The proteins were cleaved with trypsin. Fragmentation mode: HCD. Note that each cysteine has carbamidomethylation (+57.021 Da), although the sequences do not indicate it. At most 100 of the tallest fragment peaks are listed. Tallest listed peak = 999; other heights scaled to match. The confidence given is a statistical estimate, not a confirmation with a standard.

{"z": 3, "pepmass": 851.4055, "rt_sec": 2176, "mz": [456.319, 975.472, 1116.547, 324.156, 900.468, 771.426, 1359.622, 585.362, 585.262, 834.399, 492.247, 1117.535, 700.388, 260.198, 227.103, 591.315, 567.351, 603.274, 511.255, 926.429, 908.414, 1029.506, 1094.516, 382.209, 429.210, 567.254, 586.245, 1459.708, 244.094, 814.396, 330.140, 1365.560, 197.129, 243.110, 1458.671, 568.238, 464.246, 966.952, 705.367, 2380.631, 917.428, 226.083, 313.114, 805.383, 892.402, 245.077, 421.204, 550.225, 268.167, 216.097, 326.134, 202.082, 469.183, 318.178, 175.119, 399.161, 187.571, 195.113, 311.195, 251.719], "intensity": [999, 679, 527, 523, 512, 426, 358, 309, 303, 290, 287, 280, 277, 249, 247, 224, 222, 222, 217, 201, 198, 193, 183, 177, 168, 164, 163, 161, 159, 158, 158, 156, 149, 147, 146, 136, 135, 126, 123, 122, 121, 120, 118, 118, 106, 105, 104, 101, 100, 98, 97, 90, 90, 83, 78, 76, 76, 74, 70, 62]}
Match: VSNQSSPPEPAVNESEEADEPVLK
P(correct): 99%
Formula: C107H170N28O44
Calculated mass: 2551.1926 Da
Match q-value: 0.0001
Neutral mass: 2551.195 Da
Order not fixed by the main ion series: V1-Q4, P7-E9, P10-A11, N13-E14, P21-V22, L23-K24
Peak labels: [(195.11, "internal PP"), (197.13, "internal PV"), (202.08, "internal SN"), (216.10, "internal QS"), (226.08, "internal NE-H2O"), (227.10, "internal PE"), (243.11, "internal NQ"), (244.09, "internal NE"), (245.08, "internal DE"), (260.20, "y2+"), (268.17, "internal PAV"), (324.16, "internal PPE"), (330.14, "internal SNQ"), (382.21, "internal PAVN"), (429.21, "b4+"), (456.32, "y4+"), (492.25, "internal PPEPA"), (511.26, "internal PAVNE"), (567.35, "y5-H2O+"), (585.26, "b6-H2O+"), (585.36, "y5+"), (586.25, "b6-NH3+"), (591.32, "internal PPEPAV"), (603.27, "b6+"), (700.39, "y6+"), (771.43, "y7+"), (805.38, "y15-NH3++"), (900.47, "y8+"), (908.41, "b9-H2O+"), (926.43, "b9+"), (966.95, "y18-NH3++"), (975.47, "y18++"), (1029.51, "y9+"), (1094.52, "b11+"), (1116.55, "y10+"), (1117.54, "y21-H2O++"), (1359.62, "y12+")]